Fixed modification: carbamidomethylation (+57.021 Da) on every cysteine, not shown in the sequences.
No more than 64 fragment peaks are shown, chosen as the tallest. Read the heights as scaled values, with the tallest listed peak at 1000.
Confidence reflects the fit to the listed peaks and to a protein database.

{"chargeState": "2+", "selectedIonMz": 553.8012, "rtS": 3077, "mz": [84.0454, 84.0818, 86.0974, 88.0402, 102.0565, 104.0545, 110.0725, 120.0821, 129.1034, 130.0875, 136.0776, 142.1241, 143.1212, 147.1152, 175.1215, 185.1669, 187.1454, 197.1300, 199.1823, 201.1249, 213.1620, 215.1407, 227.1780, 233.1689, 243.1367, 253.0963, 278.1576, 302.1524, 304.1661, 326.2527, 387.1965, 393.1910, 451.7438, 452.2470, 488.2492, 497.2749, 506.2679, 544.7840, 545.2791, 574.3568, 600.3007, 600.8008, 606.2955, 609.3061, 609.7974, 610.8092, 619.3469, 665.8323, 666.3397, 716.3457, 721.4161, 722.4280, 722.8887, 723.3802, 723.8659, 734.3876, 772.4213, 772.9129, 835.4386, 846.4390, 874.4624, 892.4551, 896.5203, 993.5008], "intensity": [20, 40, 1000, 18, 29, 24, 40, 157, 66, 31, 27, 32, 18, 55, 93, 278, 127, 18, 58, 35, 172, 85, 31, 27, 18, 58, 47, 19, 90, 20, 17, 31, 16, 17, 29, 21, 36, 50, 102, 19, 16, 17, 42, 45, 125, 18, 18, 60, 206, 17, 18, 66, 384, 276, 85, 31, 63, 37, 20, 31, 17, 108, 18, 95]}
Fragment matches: 86.0974 -> imm. L/I; 187.1454 -> a2; 892.4551 -> y8; 545.2791 -> precursor-NH3++; 993.5008 -> y9; 215.1407 -> b2; 129.1034 -> y1-H2O; 147.1152 -> y1; 544.7840 -> precursor-H2O++; 278.1576 -> y2; 84.0818 -> imm. K-NH3; 506.2679 -> y4; 393.1910 -> y3; 130.0875 -> y1-NH3; 734.3876 -> y6; 488.2492 -> y4-H2O; 104.0545 -> imm. M; 835.4386 -> y7; 619.3469 -> y5; 88.0402 -> imm. D; 197.1300 -> b2-H2O
Possible sequences:
#1 ITGTDILDMK | 0.98
Modified residues: none
Elemental formula: C47H83N11O17S
Calculated monoisotopic mass: 1105.5689 Da
Matched intensity: 42%
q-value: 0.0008
Protein's organism: Homo sapiens
Neutral mass: 1105.588 Da
Peptide ends: one end was not made by the enzyme
Order taken from the database: none

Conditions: The sample material stems from Homo sapiens. Proteins were subjected to digestion with trypsin. The fragmentation method was HCD, and the measurements were made on Q Exactive.